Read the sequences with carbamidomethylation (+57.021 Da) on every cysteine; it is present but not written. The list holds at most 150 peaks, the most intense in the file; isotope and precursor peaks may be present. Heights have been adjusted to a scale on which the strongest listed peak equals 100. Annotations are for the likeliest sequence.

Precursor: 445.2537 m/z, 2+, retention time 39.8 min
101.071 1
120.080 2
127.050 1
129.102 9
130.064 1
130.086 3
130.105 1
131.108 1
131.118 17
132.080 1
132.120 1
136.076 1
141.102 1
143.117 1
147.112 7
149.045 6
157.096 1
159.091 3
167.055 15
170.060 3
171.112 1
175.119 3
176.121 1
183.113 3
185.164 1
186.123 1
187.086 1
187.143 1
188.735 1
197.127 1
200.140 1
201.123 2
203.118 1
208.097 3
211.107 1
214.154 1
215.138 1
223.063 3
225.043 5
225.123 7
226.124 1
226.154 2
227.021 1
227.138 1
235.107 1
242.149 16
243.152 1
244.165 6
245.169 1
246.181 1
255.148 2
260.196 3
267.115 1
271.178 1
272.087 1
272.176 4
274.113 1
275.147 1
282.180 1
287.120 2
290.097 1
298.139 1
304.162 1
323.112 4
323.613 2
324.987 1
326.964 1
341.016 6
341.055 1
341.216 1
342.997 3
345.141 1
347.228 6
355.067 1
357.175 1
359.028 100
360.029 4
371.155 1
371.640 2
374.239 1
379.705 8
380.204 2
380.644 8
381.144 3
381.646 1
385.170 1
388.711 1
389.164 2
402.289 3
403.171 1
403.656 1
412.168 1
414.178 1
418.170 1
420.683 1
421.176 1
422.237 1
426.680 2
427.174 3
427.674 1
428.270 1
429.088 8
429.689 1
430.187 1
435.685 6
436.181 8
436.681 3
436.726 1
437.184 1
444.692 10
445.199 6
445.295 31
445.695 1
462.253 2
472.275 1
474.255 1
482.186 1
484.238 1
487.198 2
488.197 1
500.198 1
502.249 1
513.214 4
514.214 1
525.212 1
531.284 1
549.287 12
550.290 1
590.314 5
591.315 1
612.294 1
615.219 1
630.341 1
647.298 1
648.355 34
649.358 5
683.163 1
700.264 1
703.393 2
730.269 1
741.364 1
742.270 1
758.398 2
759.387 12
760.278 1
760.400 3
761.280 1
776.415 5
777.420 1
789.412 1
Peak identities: 147.112 = y1; 260.196 = y2; 347.228 = y3; 462.253 = y4; 549.287 = y5; 275.147 = y5²⁺; 648.355 = y6; 776.415 = y7; 388.711 = y7²⁺; 242.149 = b2; 341.216 = b3; 129.102 = y1-H2O; 130.086 = y1-NH3; 630.341 = y6-H2O; 758.398 = y7-H2O; 759.387 = y7-NH3; 379.705 = y7-H2O²⁺; 225.123 = b2-NH3; 612.294 = b6-H2O; 214.154 = a2; 272.087 = internal-SDS-H2O; 290.097 = internal-SDS; 389.164 = internal-VSDS; 101.071 = imm. Q; 130.105 = y1-H2O 13C; 226.124 = b2-NH3 13C; 243.152 = b2 13C; 380.204 = y7-H2O²⁺ 13C; 550.290 = y5 13C; 649.358 = y6 13C; 777.420 = y7 13C
Rank 1: LQVSDSLK - 99%
Mods: none | Calculated mass: 888.4916 Da | Error: +1.3 ppm | Matched intensity: 28% | Protein: Mitochondrial import inner membrane translocase subunit (AXG93_1913s1960, A0A176WJQ3) | Position in protein: 22-29 | Organism: Marchantia polymorpha | Measured neutral mass: 888.493 Da

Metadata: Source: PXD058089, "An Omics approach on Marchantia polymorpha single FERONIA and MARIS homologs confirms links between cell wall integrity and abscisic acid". Taxon: Marchantia polymorpha. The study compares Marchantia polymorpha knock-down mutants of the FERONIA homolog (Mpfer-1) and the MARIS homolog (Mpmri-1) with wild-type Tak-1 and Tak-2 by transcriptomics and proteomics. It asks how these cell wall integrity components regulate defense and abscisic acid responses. The digest was prepared with trypsin. Acquisition details: instrument Q Exactive Plus, fragmentation HCD.